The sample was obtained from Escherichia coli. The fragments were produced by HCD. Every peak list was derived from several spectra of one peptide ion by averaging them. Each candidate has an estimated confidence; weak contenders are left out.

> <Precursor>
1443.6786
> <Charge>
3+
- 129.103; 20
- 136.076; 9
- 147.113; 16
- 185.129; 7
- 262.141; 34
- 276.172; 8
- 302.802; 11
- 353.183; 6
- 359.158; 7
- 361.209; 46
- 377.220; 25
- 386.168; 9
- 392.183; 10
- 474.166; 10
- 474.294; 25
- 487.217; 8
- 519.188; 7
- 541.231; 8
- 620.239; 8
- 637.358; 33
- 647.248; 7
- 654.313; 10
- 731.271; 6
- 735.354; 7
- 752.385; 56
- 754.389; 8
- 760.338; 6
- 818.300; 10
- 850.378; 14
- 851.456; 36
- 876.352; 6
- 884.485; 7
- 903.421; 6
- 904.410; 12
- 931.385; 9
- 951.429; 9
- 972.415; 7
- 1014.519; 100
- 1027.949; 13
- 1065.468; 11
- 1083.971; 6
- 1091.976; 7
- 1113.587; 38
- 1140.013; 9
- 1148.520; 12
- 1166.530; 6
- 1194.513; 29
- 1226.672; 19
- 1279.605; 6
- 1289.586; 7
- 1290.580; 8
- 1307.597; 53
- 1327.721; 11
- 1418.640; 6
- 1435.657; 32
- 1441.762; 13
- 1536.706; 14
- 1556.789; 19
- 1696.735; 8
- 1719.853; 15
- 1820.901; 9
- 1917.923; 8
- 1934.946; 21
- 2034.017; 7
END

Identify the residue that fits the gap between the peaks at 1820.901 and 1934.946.
The difference is 114.045, which corresponds to asparagine (N), residue mass 114.043.

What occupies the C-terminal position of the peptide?
Lysine, K.

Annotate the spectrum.
147.113 (y1), 262.141 (y2), 361.209 (y3), 474.294 (y4), 637.358 (y5), 752.385 (y6), 851.456 (y7), 1014.519 (y8), 1113.587 (y9), 1226.672 (y10), 1327.721 (y11), 1441.762 (y12), 1556.789 (y13), 1719.853 (y14), 1820.901 (y15), 1934.946 (y16), 2034.017 (y17), 276.172 (b2), 377.220 (b3), 735.354 (b6), 850.378 (b7), 951.429 (b8), 1065.468 (b9), 1194.513 (b10), 1307.597 (b11), 1435.657 (b12), 1536.706 (b13), 1696.735 (b14), 1027.949 (b17^2), 1091.976 (b18^2), 1148.520 (b19^2), 129.103 (y1-H2O), 1917.923 (y16-NH3), 1289.586 (b11-H2O), 1290.580 (b11-NH3), 1418.640 (b12-NH3), 760.338 (b13-NH3^2), 1140.013 (b19-NH3^2), 1166.530 (a10), 1279.605 (a11), 359.158 (int(TQE)), 386.168 (int(QEQ)), 392.183 (int(DYI)), 474.166 (int(PTC(+57.02)D)), 487.217 (int(TQEQ)), 519.188 (int(C(+57.02)TQE)), 541.231 (int(YVDY)), 136.076 (imm(Y))

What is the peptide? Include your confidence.
KFTPTC(+57.02)DTNEIQTC(+57.02)TQEQLVNTYDNTLVYVDYIVDK
Conf.: 99%
Competing matches: nothing close